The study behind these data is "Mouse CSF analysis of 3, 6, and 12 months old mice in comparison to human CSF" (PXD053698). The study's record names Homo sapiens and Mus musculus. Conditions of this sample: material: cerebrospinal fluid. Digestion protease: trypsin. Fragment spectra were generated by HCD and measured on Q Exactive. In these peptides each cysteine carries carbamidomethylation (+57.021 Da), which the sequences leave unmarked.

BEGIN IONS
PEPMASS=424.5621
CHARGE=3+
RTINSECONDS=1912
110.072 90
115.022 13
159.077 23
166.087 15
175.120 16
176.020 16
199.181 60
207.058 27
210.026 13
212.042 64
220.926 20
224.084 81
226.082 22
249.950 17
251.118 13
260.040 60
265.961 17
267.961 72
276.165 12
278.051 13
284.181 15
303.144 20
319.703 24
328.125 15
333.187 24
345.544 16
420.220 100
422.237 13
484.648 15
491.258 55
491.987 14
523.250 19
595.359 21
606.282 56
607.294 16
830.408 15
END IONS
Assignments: y4 (420.220) | a2 (199.181) | y6 (606.282) | y5 (491.258) | y3 (333.187) | b5 (595.359) | y10^2+ (523.250) | y1 (175.120) | y2 (276.165)
Candidates: {"LLRDPADASGTR": "almost certain, 99%"}
PTMs: none; Calculated mass: 1270.6630 Da; Bonds covered: 8 of 11; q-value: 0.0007; Protein: Secretogranin-1 (Chgb, P16014); Position in protein: 85-96; Taxon: Mus musculus; Observed mass: 1270.664 Da